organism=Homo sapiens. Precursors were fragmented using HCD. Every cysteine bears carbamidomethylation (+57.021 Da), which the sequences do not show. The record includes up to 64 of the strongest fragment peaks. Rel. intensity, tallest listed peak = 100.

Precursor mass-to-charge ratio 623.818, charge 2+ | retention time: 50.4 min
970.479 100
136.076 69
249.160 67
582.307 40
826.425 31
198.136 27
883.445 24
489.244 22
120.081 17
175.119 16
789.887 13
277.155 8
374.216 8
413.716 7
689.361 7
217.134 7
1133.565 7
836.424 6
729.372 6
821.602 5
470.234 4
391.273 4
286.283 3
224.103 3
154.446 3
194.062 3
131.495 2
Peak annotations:
y1 +R 175.12
y4 +PFY 582.31
y5 +F 729.37
y6 +P 826.43
y6^2 413.72
y7 +G 883.45
y8 +S 970.48
b2 +LY 277.16
a2 249.16
imm(F) 120.08
imm(Y) 136.08
Possible identities: {"LYSGPFPFYR": "99%"}
Modifications: none
Matched intensity: 76%
Cleavages seen: 6 of 9
Taxon: Homo sapiens
Precursor neutral mass: 1245.621 Da
Order taken from the database: L1-Y2, P7-Y9